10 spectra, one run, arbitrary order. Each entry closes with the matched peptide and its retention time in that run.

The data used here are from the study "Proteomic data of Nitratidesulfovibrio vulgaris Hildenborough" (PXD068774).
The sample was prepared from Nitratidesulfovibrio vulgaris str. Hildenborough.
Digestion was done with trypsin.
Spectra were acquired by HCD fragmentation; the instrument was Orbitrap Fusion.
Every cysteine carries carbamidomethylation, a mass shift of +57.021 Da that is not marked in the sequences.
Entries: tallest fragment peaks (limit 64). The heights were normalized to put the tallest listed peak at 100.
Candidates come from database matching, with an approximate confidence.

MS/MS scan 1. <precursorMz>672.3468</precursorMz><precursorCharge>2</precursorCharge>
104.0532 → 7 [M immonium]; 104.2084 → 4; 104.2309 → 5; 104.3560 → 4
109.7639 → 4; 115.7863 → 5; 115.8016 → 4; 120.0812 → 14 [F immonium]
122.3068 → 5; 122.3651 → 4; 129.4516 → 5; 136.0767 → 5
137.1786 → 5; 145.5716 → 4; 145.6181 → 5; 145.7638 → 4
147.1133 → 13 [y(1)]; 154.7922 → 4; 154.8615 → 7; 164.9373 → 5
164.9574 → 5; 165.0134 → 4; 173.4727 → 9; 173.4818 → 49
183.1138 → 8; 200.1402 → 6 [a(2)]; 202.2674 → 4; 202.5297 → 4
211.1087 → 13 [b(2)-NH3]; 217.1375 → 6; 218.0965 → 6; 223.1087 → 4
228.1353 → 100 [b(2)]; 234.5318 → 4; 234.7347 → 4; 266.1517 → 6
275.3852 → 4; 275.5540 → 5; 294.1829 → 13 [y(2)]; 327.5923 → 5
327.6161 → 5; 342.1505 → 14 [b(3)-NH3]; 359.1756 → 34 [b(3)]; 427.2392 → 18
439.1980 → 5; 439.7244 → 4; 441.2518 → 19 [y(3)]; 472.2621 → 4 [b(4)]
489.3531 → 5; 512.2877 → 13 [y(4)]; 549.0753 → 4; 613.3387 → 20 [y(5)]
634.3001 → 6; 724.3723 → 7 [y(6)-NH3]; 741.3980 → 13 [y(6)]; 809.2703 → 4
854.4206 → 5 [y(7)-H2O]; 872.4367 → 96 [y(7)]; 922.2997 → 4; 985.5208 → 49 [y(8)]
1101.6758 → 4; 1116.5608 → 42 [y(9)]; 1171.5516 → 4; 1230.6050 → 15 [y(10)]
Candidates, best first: {"INMIMQTAFFK": "99%"}
Elution time: 103.1 minutes

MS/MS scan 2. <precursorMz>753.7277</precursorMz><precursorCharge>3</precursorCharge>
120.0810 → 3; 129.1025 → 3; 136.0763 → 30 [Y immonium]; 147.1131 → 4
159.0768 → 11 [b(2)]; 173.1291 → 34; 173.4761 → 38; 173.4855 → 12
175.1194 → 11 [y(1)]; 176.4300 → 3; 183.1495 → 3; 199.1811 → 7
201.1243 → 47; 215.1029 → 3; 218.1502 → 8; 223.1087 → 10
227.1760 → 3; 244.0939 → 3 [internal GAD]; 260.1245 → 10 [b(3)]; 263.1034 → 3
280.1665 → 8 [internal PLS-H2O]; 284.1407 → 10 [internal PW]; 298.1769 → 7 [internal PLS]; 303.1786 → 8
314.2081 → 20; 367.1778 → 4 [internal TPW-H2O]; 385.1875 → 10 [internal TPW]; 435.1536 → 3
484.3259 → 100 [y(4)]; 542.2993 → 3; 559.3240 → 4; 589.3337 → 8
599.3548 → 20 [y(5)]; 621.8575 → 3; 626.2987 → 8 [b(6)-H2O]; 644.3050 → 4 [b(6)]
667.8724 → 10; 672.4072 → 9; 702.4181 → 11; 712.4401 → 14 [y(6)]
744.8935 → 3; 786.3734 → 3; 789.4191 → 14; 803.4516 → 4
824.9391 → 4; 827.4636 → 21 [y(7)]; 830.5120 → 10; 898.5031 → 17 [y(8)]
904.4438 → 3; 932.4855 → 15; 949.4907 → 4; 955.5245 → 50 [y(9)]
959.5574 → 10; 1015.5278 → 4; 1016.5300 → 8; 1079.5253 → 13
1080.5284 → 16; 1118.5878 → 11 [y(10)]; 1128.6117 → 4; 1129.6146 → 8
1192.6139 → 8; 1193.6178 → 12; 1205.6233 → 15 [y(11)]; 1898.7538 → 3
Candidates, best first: {"SATPWTPLSISYGADLDPVIR": "99%"}
Probable co-eluting peptide: TVILM(ox)EMINNIAK (2+), giving y(1) 147.11, b(2) 201.12, y(2) 218.15, b(3) 314.21, y(5) 559.32, y(6) 672.41, y(7) 803.45, y(8) 932.49, y(9) 1079.53, y(10) 1192.61
Elution time: 108.7 minutes

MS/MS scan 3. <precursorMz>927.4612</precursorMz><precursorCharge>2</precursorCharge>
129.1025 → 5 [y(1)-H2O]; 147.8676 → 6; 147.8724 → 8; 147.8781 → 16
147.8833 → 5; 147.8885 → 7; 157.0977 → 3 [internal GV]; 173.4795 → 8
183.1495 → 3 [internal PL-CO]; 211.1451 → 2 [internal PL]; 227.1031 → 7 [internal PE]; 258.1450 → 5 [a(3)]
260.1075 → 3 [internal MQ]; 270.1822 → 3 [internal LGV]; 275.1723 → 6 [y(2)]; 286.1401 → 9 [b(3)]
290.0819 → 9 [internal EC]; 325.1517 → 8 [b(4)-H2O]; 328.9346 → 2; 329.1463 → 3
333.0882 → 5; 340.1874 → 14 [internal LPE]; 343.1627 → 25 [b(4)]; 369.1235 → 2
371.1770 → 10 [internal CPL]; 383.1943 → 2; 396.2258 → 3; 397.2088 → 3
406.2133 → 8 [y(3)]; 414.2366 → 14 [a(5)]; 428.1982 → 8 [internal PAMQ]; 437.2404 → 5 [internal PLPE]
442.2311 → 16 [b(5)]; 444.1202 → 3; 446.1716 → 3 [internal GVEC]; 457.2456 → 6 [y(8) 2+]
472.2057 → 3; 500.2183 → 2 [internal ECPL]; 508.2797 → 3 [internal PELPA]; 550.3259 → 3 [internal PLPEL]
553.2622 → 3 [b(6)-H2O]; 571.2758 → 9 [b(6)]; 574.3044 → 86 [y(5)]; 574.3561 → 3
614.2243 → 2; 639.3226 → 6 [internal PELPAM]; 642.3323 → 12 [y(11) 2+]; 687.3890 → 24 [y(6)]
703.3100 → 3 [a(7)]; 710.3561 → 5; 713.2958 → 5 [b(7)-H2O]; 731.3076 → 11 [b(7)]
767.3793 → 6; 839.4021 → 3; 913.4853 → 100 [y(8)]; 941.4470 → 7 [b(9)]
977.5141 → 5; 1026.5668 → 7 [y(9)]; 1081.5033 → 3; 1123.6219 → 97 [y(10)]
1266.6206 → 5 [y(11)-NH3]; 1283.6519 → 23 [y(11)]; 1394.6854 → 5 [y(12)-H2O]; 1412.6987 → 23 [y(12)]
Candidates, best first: {"GDLGVECPLPELPAMQK": "99%"}
Elution time: 77.9 minutes

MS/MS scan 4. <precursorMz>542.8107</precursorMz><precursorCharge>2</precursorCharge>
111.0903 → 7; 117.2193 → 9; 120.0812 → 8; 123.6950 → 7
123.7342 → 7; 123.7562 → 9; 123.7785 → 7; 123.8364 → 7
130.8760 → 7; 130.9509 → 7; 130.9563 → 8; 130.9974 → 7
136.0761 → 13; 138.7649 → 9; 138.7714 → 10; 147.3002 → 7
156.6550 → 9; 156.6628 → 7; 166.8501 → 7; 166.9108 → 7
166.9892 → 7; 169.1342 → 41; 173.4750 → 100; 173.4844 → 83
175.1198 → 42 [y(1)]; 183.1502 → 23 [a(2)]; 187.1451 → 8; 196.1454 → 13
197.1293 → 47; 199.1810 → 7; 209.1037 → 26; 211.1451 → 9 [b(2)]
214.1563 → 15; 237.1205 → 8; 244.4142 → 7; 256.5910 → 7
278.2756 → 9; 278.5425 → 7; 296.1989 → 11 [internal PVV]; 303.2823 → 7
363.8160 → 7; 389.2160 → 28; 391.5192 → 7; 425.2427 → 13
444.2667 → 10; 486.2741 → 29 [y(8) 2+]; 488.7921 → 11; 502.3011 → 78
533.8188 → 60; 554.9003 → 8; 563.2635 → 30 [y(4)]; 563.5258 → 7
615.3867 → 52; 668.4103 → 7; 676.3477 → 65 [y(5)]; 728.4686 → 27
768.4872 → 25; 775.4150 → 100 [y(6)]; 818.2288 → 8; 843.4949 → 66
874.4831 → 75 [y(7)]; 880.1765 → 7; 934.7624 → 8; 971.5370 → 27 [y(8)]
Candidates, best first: {"LPVVLCLDR": "99%"}
Probable co-eluting peptide: QLDLILVDR (2+), giving y(3) 389.22, y(4) 502.30, y(5) 615.39, y(6) 728.47, y(7) 843.49
Elution time: 71.6 minutes

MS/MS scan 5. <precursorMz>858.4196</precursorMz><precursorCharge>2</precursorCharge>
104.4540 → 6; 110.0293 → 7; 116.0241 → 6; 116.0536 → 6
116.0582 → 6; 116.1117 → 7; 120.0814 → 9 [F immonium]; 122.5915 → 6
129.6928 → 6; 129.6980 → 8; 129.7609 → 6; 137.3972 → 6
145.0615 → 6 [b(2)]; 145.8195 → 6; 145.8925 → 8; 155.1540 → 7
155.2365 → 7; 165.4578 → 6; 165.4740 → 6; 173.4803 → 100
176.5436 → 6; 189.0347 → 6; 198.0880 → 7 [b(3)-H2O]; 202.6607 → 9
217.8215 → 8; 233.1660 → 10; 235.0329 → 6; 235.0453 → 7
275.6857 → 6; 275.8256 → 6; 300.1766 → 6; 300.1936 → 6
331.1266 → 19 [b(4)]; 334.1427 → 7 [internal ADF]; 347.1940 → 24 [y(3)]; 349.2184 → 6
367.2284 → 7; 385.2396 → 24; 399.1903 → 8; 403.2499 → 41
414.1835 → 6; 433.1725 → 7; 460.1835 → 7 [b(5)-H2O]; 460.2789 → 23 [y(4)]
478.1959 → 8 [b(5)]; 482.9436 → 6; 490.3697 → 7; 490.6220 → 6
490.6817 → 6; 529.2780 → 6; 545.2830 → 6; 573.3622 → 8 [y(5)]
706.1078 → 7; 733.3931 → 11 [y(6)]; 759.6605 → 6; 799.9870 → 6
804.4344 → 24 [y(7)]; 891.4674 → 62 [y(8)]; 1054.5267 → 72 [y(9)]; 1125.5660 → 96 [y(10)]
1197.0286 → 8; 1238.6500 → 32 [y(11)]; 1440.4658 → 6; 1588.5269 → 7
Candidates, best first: {"GSADFLAYSACLLAEK": "99%"}
Elution time: 99.7 minutes

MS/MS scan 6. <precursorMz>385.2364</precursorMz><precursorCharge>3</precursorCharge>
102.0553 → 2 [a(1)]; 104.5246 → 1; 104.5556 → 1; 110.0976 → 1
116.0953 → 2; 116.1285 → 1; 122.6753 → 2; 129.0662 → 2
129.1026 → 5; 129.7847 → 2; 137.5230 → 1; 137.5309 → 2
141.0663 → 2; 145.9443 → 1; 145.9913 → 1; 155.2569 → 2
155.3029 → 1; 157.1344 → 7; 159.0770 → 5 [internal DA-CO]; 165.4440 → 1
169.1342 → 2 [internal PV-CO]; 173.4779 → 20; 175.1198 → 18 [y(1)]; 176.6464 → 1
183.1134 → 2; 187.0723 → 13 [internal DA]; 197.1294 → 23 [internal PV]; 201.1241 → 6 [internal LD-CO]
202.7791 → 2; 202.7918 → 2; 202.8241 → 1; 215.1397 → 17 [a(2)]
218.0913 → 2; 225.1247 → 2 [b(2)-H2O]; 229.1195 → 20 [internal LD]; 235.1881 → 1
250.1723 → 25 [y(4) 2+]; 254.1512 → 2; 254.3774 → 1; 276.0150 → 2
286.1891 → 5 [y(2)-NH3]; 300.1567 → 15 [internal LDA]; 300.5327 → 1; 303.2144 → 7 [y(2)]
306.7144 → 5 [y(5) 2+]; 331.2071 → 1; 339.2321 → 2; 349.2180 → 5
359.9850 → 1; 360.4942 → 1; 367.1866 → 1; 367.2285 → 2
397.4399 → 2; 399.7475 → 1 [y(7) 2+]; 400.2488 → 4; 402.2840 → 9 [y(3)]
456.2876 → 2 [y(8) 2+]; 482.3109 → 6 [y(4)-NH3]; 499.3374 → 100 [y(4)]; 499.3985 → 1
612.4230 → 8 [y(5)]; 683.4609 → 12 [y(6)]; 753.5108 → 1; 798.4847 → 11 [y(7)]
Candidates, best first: {"ELLDALPVKR": "99%"}
Elution time: 69.6 minutes

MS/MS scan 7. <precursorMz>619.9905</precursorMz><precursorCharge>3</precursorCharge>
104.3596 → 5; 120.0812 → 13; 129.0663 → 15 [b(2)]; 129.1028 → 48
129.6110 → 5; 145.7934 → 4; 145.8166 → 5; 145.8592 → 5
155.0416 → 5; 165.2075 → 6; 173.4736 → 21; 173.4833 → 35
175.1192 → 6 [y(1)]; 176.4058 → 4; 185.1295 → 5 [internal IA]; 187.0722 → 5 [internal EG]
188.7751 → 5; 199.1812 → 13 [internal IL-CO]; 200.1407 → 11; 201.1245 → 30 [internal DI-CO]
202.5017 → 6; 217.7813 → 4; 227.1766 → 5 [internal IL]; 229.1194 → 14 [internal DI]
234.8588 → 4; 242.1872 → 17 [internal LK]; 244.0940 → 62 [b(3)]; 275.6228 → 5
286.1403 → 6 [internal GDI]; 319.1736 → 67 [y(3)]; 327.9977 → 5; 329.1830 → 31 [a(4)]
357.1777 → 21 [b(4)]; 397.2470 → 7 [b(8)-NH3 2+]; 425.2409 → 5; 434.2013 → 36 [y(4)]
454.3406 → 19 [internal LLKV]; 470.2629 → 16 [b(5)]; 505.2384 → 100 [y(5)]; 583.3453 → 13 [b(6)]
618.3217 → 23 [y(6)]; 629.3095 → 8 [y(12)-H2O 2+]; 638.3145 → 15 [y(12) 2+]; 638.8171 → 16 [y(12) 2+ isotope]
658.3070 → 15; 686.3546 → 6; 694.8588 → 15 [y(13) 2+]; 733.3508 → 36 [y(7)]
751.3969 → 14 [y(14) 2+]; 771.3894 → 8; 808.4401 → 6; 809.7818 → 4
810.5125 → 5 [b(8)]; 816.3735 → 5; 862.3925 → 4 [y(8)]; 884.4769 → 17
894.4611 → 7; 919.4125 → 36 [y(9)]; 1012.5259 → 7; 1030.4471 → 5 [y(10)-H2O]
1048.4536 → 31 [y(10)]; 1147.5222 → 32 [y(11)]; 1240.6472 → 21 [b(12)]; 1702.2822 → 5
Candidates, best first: {"AGDILLKVEGEDIADSGR": "99%"}
Elution time: 95.0 minutes

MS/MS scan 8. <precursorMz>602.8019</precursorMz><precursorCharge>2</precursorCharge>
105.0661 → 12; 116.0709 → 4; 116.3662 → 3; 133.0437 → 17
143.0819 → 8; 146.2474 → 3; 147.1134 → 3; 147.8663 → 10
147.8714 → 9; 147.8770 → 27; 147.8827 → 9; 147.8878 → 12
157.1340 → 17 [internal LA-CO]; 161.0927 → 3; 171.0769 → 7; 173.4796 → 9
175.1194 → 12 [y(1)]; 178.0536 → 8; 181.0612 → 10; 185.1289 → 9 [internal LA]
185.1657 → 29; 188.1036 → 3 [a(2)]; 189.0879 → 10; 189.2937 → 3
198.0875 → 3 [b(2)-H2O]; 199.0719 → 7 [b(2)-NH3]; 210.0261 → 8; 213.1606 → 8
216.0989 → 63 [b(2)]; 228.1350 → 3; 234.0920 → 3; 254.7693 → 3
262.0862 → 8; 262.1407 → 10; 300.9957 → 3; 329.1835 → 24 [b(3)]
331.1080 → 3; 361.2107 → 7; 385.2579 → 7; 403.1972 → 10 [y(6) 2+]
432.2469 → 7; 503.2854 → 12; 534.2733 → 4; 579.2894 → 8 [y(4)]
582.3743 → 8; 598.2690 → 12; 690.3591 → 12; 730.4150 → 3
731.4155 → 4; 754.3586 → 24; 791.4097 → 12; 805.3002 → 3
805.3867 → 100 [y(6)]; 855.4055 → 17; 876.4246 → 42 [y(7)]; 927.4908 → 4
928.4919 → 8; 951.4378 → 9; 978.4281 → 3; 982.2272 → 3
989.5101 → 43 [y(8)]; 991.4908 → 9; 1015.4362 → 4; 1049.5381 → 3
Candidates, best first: {"SQLAPEQFER": "99%"}
Probable co-eluting peptide: IVNM(ox)NIAAVDK (2+), giving y(1) 147.11, b(2) 213.16, y(2) 262.14, y(3) 361.21, y(4) 432.25, y(5) 503.29, y(7) 730.42, y(9) 991.49
Elution time: 36.8 minutes

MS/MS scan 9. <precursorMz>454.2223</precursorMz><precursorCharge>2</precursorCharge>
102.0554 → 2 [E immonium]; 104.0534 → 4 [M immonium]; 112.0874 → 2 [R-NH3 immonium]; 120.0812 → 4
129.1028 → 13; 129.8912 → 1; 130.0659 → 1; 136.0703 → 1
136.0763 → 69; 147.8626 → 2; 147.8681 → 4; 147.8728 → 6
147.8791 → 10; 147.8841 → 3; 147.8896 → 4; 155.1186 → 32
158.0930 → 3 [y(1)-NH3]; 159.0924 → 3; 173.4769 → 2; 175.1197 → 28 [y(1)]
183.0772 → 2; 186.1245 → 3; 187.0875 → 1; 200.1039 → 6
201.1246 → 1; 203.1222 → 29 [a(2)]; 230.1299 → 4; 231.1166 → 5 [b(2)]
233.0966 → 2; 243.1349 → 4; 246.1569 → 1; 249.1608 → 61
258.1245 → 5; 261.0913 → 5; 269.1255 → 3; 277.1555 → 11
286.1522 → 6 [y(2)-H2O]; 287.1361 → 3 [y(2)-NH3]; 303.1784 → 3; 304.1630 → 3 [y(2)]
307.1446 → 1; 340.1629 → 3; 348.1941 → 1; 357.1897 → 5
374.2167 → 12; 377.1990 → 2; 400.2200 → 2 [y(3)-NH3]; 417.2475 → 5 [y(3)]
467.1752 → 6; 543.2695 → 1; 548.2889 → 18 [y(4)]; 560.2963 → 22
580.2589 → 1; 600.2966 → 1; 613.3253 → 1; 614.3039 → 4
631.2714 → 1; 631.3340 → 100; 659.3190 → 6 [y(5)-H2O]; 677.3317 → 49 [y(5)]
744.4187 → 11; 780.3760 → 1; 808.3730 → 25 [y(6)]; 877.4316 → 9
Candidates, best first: {"VMEMLER": "99%"}
Elution time: 45.1 minutes

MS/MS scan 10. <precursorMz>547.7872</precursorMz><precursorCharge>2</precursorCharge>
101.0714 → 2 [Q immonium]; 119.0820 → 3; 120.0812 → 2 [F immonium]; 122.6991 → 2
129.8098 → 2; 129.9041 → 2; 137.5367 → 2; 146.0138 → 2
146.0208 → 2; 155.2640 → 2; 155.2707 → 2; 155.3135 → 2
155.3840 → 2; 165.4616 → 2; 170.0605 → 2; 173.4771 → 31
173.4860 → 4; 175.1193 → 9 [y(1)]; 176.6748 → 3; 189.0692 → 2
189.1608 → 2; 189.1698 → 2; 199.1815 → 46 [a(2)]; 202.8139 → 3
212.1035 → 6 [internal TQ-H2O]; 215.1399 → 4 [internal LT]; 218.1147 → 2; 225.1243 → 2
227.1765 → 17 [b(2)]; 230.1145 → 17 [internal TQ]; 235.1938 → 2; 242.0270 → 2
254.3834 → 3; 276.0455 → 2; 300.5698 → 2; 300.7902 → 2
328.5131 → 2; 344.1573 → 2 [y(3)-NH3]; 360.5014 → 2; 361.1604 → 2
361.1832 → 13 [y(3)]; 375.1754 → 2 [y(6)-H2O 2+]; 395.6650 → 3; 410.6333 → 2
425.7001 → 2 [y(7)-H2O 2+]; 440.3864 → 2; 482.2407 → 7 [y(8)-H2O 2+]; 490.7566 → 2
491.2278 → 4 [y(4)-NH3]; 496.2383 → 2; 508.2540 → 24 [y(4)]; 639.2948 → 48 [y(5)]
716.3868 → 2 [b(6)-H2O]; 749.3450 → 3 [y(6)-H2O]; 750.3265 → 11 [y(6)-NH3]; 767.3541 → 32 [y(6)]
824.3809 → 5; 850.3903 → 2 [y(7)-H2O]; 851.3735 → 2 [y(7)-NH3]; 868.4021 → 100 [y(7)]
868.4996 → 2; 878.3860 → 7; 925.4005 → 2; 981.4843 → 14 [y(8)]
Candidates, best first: {"LLTQMFGER": "99%"}
Elution time: 71.4 minutes